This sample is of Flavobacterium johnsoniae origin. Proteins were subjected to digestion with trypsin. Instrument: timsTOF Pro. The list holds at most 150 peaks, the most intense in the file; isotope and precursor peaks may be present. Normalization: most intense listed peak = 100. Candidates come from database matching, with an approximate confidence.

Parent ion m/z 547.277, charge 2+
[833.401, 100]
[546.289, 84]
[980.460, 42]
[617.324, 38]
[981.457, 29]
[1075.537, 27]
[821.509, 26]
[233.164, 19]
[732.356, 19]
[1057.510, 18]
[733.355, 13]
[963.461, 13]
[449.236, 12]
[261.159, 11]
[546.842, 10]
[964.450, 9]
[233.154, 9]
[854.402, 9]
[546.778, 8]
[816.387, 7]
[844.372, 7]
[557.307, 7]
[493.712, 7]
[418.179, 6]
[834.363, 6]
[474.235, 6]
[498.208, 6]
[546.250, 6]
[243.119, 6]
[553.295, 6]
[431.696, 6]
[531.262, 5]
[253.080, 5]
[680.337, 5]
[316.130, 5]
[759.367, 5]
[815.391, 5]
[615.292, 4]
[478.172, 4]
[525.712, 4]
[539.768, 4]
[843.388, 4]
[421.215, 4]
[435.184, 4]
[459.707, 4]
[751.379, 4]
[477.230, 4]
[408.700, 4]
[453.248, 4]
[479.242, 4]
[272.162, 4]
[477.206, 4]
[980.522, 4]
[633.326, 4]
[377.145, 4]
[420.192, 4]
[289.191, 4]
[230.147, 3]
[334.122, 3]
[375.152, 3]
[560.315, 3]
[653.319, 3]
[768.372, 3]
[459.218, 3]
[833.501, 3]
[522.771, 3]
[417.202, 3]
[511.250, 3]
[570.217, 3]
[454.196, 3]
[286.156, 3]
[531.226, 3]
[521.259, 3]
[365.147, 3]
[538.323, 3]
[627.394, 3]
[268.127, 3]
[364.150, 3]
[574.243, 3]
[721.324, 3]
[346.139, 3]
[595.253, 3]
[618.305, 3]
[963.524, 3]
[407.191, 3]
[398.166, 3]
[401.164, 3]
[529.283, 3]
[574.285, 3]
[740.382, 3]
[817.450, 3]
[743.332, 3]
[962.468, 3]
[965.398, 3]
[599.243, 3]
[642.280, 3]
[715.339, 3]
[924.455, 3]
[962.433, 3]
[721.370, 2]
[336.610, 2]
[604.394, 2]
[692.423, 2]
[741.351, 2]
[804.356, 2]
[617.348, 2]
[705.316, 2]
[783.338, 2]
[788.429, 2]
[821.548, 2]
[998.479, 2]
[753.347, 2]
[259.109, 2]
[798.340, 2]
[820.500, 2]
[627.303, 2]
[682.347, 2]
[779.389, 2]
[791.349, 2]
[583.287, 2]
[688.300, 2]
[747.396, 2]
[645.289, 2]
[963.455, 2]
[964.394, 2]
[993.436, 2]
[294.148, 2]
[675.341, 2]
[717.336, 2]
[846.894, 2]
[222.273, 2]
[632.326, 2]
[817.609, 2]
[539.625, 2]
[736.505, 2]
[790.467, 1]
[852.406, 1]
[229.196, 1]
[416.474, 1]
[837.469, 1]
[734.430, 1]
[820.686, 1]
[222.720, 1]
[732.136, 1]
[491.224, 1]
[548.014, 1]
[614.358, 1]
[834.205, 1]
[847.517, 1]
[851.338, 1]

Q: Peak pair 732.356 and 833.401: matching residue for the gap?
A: The spacing comes out at 101.045. That corresponds to threonine (T), residue mass 101.048.

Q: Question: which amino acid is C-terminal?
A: Residue: lysine (K).

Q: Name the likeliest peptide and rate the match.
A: IFTDAPSTNK
ID confidence: 98%

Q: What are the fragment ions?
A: 233.164 a2, 261.159 b2, 346.139 int(FTD-H2O), 364.150 int(FTD), 417.202 y8(2+), 435.184 int(FTDA), 449.236 y4, 459.218 b4-H2O, 477.230 b4, 617.324 y6, 627.303 b6-H2O, 732.356 b7, 733.355 b7 M+1, 815.391 b8-H2O, 833.401 b8, 962.468 y9-H2O, 980.460 y9, 981.457 y9 M+1